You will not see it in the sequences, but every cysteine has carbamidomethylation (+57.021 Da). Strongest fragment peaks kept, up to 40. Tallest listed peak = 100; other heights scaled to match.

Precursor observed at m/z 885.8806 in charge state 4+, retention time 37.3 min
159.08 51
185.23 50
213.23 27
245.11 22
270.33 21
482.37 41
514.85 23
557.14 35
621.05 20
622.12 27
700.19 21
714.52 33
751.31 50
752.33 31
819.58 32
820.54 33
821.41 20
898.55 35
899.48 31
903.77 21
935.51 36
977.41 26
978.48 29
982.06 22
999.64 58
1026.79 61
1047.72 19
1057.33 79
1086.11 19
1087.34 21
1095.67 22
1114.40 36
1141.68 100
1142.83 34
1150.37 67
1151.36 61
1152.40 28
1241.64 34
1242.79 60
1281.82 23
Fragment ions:
159.08 imm W
185.23 a2
213.23 b2
482.37 b4
714.52 b12^2
751.31 b7
752.33 b7 iso1
819.58 y7
820.54 y15^2
898.55 b8
935.51 y17^2
977.41 y9
1026.79 b9
1057.33 y19^2
1095.67 b10-18
1150.37 y20^2
1241.64 b11
Call: VLLRPGDFQSQWDEDDN[Deamidated]EDESSSASDVM[Oxidation]SHK (prob. 65%)
Observed mass: 3539.493 Da

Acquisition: Organisms in this study: Homo sapiens and Human coronavirus OC43. Protease used: trypsin. Instrument used: Orbitrap Fusion Lumos. Fragmentation used: HCD. Fragment tolerance: 0.5 m/z.